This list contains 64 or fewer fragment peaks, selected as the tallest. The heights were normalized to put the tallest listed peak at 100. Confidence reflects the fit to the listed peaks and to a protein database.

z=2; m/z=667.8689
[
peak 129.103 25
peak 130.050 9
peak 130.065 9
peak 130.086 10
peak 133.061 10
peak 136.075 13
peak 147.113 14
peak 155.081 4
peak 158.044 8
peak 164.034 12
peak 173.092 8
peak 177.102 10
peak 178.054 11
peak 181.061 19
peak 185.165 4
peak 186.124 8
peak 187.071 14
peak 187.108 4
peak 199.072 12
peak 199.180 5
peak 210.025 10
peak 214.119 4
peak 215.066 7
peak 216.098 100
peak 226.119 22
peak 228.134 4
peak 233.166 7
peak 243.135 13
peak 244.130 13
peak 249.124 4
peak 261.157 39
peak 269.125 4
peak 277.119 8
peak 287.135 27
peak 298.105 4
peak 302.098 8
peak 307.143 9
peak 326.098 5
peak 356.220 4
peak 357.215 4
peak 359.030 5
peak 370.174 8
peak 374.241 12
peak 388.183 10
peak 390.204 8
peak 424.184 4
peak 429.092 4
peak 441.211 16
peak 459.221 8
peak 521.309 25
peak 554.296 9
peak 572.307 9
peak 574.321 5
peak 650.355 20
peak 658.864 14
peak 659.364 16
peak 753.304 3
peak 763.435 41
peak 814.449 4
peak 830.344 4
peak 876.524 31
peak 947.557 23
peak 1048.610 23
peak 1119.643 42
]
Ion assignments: 147.113 (y1), 261.157 (y2), 374.241 (y3), 521.309 (y4), 650.355 (y5), 763.435 (y6), 876.524 (y7), 947.557 (y8), 1048.610 (y9), 1119.643 (y10), 216.098 (b2), 287.135 (b3), 388.183 (b4), 459.221 (b5), 572.307 (b6), 129.103 (y1-H2O), 130.086 (y1-NH3), 244.130 (y2-NH3), 357.215 (y3-NH3), 199.072 (b2-NH3), 269.125 (b3-H2O), 370.174 (b4-H2O), 441.211 (b5-H2O), 554.296 (b6-H2O), 658.864 (precursor-H2O++), 659.364 (precursor-NH3++), 155.081 (internal AT-H2O), 173.092 (internal AT), 228.134 (internal IN), 243.135 (internal LE), 249.124 (internal EF-CO), 277.119 (internal EF), 356.220 (internal ILE), 390.204 (internal LEF)
ID: SQATAILEFINK
Confidence: firm, 99%
Close rivals: nothing close
Modified residues: none
Monoisotopic mass: 1333.7242 Da
Precursor mass error: -0.7 ppm
Cleavages seen: 10 of 11
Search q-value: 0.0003
Species: Dictyostelium discoideum
Precursor neutral mass: 1333.723 Da

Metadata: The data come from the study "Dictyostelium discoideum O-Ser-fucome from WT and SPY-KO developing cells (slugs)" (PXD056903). Source organism: Dictyostelium discoideum. Anti-FOS antibody bead immunoprecipitation from CHAPS lysate, elution with methylfucoside in urea, reduction, alkylation, LysC/trypsin digestion, C18 cleanup; nanoLC 75 min gradient, Q Exactive Plus, stepped HCD, top 20. Sample conditions: strain: AX3; genotype: wild type; treatment: immunoprecipitation with anti-O-Ser-fucose antibody; extract: anti-FOS immunoprecipitate. Digestion: trypsin. The mass spectrometer used was Q Exactive Plus, with HCD as the fragmentation method.